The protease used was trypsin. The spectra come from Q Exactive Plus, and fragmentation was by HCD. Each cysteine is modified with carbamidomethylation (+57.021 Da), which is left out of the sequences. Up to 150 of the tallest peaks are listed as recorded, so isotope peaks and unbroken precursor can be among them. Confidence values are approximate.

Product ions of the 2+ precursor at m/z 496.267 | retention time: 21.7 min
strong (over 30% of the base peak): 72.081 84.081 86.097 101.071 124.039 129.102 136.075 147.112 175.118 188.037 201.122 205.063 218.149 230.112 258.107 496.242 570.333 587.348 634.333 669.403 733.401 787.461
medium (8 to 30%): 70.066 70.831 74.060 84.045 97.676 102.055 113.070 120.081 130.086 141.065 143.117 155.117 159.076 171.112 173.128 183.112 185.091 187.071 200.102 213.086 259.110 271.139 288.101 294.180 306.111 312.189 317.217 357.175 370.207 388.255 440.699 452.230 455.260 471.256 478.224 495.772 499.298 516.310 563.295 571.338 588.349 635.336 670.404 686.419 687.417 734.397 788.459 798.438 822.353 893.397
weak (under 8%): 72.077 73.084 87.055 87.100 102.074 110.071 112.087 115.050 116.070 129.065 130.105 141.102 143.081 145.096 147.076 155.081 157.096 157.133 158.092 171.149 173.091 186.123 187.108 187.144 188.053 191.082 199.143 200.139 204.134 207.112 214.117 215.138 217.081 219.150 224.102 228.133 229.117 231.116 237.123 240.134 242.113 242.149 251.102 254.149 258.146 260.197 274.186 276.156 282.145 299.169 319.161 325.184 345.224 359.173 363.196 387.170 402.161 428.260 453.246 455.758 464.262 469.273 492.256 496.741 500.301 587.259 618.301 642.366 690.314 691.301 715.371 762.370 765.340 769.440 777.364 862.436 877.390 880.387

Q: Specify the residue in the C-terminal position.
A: Lysine, written K.

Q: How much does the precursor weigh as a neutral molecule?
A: With 1.00728 as the proton mass, (m/z − 1.00728) × 2 = 990.519 Da.

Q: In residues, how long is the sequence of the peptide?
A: Peptide length = 10 residues.

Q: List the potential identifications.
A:
#1 GM(+15.99)TVAQAVAK (firm, 99%)

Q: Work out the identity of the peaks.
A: 101.071 = imm(Q); 72.081 = imm(V); 129.102 = y_1-H2O+; 587.348 = y_6+; 147.112 = y_1+; 84.081 = imm(K-NH3); 205.063 = b_2+; 787.461 = y_8+; 218.149 = y_2+; 201.122 = y_2-NH3+; 686.419 = y_7+; 84.045 = imm(Q-NH3); 130.086 = y_1-NH3+; 288.101 = b_3-H2O+; 306.111 = b_3+; 141.065 = b_2-CH4SO+; 317.217 = y_3+; 271.139 = internal AQA; 388.255 = y_4+; 370.207 = internal VAQA; 788.459 = y_8+ 13C; 74.060 = imm(T); 516.310 = y_5+; 687.417 = y_7+ 13C; 588.349 = y_6+ 13C; 294.180 = y_6++; 242.113 = b_3-CH4SO+; 219.150 = y_2+ 13C; 464.262 = precursor-CH4SO++; 130.105 = y_1-H2O+ 13C; 102.074 = imm(Q) 13C; 299.169 = internal VAQ; 387.170 = b_4-H2O+; 200.139 = y_2-H2O+; 242.149 = internal AVA; 73.084 = imm(V) 13C

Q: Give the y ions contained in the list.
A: y1, y2, y3, y4, y5, y6, y7 and y8.